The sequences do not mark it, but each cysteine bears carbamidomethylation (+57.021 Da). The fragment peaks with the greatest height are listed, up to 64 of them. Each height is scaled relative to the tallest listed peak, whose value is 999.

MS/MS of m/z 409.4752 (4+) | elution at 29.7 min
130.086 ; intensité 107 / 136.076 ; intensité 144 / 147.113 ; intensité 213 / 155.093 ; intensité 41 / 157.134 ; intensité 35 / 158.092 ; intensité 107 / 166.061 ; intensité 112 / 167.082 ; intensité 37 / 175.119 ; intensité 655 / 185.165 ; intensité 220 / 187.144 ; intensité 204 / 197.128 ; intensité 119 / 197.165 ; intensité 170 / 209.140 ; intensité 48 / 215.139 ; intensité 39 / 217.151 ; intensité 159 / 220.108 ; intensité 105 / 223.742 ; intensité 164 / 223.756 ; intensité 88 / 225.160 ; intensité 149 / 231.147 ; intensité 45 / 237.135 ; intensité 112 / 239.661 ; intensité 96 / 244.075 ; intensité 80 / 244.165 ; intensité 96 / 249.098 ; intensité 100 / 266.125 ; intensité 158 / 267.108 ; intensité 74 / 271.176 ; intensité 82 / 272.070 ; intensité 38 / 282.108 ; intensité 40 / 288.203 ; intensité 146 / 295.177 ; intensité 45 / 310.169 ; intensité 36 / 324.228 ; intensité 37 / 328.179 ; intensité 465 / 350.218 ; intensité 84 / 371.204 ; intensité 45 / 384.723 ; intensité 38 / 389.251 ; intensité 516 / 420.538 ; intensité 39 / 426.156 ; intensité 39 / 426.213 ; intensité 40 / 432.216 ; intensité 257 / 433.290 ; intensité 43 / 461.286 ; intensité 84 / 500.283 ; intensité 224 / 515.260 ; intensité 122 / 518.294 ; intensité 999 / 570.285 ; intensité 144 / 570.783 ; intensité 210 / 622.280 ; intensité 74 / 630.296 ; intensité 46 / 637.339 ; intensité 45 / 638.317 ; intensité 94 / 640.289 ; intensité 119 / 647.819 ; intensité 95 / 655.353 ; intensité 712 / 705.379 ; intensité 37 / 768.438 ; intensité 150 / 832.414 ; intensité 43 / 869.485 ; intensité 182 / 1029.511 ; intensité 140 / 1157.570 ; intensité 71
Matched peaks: y1 +R = 175.119 | y2 +I = 288.203 | y3 +T = 389.251 | y4 +E = 518.294 | y5 +H = 655.353 | y5²⁺ = 328.179 | y6 +L = 768.438 | y6²⁺ = 384.723 | y7 +T = 869.485 | y8 +C = 1029.511 | y8²⁺ = 515.260 | y9 +Q = 1157.570 | y10²⁺ +H = 647.819 | y10³⁺ = 432.216 | b4²⁺ = 239.661 | y1-NH3 = 158.092 | y2-NH3 = 271.176 | y4-H2O = 500.283 | y5-H2O = 637.339 | y9-H2O²⁺ = 570.285 | y9-NH3²⁺ = 570.783 | b2-NH3 = 225.160 | b3-NH3 = 324.228 | b4-NH3 = 461.286 | b4-NH3²⁺ = 231.147 | b5-NH3²⁺ = 295.177 | int TL-CO = 187.144 | int TL-H2O = 197.128 | int VH-CO = 209.140 | int TL = 215.139 | int VH = 237.135 | int HE-H2O = 249.098 | int HQ = 266.125 | int HE = 267.108 | int LVH = 350.218 | int HQC = 426.156
Proposed peptides:
#1 KLVHQCTLHETIR 0.99
Molecular formula: C70H119N23O20S
Error: -0.3 ppm
Intensity explained: 73%
Bonds covered: 10 of 12
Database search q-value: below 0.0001
Stretches of unproven order: K1-V3

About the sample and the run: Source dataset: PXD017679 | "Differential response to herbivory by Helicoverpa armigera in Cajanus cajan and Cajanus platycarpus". Organism(s): Cajanus cajan. The sample: material: leaf. Digestion protease: trypsin. Acquisition was done on Q Exactive HF.